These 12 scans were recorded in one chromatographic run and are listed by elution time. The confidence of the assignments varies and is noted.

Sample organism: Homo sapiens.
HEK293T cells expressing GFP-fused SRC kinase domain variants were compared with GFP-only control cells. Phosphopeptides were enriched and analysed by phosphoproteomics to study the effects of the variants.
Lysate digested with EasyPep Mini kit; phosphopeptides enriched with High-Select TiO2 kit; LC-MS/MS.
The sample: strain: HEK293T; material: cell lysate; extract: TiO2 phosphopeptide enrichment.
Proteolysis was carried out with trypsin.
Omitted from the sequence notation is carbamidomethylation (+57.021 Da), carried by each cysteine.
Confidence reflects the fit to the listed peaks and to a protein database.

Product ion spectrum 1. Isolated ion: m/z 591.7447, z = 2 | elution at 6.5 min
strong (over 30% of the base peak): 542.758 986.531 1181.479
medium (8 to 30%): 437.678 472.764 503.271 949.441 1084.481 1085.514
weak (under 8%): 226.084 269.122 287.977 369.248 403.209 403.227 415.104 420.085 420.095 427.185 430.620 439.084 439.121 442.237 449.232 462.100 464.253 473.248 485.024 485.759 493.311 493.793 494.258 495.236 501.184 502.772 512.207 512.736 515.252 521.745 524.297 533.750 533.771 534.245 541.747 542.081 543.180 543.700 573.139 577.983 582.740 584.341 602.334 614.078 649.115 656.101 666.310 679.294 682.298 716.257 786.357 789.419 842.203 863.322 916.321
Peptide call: unidentified

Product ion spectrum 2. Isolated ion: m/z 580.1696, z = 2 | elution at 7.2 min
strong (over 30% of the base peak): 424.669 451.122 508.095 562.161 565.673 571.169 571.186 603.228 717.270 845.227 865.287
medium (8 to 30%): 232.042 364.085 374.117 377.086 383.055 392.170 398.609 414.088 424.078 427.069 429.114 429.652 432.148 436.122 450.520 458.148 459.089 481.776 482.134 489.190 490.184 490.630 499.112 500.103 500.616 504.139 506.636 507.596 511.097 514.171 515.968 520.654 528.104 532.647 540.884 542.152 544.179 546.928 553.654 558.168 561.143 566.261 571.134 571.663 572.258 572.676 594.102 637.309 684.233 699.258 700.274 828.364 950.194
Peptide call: no reliable match

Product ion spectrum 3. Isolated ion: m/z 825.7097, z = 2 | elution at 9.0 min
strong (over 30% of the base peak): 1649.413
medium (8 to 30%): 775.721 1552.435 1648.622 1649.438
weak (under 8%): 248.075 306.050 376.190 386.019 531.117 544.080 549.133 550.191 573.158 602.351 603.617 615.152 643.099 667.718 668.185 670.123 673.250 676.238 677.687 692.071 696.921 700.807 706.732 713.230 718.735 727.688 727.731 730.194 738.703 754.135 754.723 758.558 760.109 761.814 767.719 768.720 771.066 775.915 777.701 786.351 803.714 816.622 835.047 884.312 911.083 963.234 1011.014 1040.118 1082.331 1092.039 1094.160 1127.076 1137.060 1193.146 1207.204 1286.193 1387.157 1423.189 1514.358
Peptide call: no reliable match

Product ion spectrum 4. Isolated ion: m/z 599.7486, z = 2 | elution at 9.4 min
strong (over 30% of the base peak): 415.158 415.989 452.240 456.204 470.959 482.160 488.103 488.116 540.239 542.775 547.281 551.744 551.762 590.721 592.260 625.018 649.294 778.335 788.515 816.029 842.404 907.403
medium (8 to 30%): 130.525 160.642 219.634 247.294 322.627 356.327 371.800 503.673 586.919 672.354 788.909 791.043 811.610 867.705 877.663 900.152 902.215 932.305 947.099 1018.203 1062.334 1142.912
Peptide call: not identified

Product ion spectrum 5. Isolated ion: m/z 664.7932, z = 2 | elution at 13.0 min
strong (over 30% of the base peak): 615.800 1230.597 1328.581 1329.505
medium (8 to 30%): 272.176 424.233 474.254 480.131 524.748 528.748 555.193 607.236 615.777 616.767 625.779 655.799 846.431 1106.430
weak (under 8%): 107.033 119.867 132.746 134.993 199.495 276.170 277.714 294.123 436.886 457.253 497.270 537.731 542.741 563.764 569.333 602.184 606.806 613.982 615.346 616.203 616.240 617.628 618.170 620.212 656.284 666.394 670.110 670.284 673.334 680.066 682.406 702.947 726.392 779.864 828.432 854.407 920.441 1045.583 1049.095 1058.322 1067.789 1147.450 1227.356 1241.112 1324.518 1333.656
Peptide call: not identified

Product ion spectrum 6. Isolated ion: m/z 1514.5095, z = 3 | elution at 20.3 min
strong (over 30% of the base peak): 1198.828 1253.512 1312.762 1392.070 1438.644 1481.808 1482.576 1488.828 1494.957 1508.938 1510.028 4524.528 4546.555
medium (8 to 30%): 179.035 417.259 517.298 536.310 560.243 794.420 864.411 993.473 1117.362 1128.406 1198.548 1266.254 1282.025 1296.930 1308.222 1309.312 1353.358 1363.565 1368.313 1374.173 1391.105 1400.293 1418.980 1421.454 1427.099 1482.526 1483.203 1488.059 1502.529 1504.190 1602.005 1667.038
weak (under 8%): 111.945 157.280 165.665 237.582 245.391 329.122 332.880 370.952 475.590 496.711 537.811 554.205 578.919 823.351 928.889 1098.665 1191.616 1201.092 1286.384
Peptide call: unassigned

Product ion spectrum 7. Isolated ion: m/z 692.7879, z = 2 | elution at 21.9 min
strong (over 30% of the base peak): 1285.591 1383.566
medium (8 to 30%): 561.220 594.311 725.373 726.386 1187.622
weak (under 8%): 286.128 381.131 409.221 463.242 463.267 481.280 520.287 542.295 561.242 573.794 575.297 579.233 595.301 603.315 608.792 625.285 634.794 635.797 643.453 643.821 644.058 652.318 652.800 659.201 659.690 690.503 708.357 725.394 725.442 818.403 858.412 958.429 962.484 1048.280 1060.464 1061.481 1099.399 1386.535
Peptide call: no peptide assigned

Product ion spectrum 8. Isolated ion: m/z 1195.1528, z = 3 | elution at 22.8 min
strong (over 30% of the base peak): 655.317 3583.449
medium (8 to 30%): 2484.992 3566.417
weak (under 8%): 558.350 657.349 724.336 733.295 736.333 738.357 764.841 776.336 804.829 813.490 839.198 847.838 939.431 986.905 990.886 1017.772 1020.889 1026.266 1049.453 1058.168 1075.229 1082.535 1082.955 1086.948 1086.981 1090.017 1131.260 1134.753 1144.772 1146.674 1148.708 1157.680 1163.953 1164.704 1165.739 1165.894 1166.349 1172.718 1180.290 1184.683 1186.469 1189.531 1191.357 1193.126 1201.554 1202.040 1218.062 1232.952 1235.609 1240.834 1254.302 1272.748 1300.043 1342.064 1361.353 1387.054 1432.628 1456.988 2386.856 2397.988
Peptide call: QGGYSQSNYNSPGSGQNY(+79.97)SGPPSSYQSSQGGYGR (very weak, 25%); alternatively QGGYSQSNYNSPGSGQNYS(+79.97)GPPSSYQSSQGGYGR (very weak, 10%); alternatively QGGYSQSNYNSPGSGQNYSGPPS(+79.97)SYQSSQGGYGR (very weak, 10%); alternatively QGGYSQSNYNSPGSGQNYSGPPSSY(+79.97)QSSQGGYGR (very weak, 5%)
What each peak is, taking the likeliest candidate: {"y7": 724.34, "y9": 939.43, "y11": 1189.53, "y23": 2397.99, "y24": 2484.99, "y25 2+": 1300.04, "b11": 1186.47, "prec": 3583.45}

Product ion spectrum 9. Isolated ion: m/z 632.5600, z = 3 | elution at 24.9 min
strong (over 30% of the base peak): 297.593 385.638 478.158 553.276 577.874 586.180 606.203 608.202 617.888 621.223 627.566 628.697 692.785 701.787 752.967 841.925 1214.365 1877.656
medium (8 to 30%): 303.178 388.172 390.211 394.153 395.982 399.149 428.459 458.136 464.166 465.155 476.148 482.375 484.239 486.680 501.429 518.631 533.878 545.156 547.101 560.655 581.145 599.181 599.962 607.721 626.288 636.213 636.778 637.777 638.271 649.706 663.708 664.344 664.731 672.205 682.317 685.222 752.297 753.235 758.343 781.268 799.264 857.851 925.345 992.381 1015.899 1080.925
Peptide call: none found

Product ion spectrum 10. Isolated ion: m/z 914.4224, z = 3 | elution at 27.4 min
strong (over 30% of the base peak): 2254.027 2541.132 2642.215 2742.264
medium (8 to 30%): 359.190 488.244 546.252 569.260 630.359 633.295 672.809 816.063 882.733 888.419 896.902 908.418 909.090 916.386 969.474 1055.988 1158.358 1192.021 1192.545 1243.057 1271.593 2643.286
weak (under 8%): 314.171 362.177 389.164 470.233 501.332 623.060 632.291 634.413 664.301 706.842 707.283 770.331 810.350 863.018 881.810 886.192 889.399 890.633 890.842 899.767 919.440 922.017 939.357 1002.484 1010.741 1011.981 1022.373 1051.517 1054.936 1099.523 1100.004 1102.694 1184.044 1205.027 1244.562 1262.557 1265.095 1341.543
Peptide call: VTGTEGSSSTLVDYTSTSSTGGS(+79.97)PVRK (weak, 55%); alternatively VTGTEGSSSTLVDY(+79.97)TSTSSTGGSPVRK (very weak, 10%); alternatively VTGTEGSSSTLVDYTSTSS(+79.97)TGGSPVRK (very weak, 5%); alternatively VTGTEGSSSTLVDYTSTSST(+79.97)GGSPVRK (very weak, 5%)
What each peak is, taking the likeliest candidate: {"y6 2+": 362.18, "y13 2+": 672.81, "y19 2+": 1011.98, "y22": 2254.03, "y23 2+": 1192.02, "y25": 2541.13, "y26": 2642.22, "b4": 359.19, "b5": 488.24, "b7": 632.29, "y13-NH3 2+": 664.30, "y25-NH3 2+": 1262.56, "b5-H2O": 470.23, "b10-H2O": 889.40, "b11-H2O": 1002.48, "prec-H2O 3+": 908.42, "int. TGTE": 389.16}

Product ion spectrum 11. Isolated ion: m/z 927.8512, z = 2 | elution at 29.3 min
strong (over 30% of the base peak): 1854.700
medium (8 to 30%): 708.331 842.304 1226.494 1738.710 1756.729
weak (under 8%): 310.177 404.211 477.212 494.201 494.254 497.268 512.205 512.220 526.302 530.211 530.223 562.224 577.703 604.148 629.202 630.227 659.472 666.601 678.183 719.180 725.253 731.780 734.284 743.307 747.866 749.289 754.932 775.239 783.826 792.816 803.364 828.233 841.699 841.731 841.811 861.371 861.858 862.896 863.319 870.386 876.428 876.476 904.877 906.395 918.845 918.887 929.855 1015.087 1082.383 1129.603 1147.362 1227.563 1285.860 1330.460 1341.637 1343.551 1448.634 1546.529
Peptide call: ATSS(+79.97)SNPSS(+79.97)PAPDWYK (very weak, 25%); alternatively ATSSS(+79.97)NPSS(+79.97)PAPDWYK (very weak, 25%); alternatively ATS(+79.97)SSNPSS(+79.97)PAPDWYK (very weak, 15%); alternatively ATSS(+79.97)SNPS(+79.97)SPAPDWYK (very weak, 5%)
What each peak is, taking the likeliest candidate: {"y2": 310.18, "y5": 708.33, "y7": 876.43, "y14 2+": 841.81, "b7": 725.25, "b11": 1147.36, "y14-H3PO4 2+": 792.82, "b6-H3PO4": 530.22, "prec-H2O 2+": 918.85, "prec": 1854.70}

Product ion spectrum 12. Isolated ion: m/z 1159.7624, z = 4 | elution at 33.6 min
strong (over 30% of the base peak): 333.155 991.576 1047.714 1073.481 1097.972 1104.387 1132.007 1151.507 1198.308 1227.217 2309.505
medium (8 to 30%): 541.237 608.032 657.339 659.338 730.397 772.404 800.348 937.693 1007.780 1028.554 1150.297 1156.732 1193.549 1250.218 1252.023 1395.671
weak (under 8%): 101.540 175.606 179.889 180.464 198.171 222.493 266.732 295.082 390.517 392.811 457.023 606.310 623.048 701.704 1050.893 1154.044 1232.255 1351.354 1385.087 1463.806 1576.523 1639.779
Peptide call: unassigned